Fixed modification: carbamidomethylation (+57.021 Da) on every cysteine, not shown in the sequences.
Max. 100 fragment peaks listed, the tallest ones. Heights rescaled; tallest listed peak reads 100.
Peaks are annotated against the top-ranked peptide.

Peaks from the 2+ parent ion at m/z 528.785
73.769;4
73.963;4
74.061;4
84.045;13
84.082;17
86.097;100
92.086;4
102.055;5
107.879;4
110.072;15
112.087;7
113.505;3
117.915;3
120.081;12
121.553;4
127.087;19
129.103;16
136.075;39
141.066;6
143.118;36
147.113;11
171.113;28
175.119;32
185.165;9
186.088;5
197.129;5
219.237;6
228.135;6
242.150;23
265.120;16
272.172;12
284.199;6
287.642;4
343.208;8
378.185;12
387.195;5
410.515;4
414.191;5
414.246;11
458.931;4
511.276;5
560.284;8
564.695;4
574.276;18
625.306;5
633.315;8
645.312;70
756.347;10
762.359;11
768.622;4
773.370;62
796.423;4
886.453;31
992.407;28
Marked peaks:
| m/z | ion |
|---|---|
| 175.119 | y1 |
| 272.172 | y2 |
| 343.208 | y3 |
| 414.246 | y4 |
| 574.276 | y5 |
| 287.642 | y5++ |
| 645.312 | y6 |
| 773.370 | y7 |
| 387.195 | y7++ |
| 886.453 | y8 |
| 171.113 | b2 |
| 284.199 | b3 |
| 756.347 | y7-NH3 |
| 625.306 | b6-H2O |
| 143.118 | a2 |
| 242.150 | internal IQ |
| 84.045 | immonium Q-NH3 |
| 86.097 | immonium L/I |
| 112.087 | immonium R-NH3 |
Matches:
* AVIQACAAPR, confident, 99%
Mods: only the fixed ones | Monoisotopic mass: 1055.5546 Da | Matched intensity: 60% | Bond coverage: 8 of 9 | Protein's organism: Pseudomonas aeruginosa

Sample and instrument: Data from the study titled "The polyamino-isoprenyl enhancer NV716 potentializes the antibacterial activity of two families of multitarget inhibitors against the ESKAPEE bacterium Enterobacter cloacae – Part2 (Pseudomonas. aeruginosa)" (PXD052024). This sample is of Pseudomonas aeruginosa BWHPSA046 origin. Lysate (1 mg/mL) incubated with CyC32yne 200 µM or DMSO overnight; click reaction with desthiobiotin-PEG3-azide; acetone precipitation; streptavidin enrichment; in-gel trypsin digestion; nanoLC-MS/MS on Q Exactive Plus (HCD). Recorded for this sample: strain: PAO1; material: total cell lysate; extract: streptavidin enrichment of desthiobiotin-clicked proteins. Digestion was done with trypsin. Instrument | Q Exactive Plus. Processing: isotope clusters collapsed and converted to charge 1; other peaks left as measured.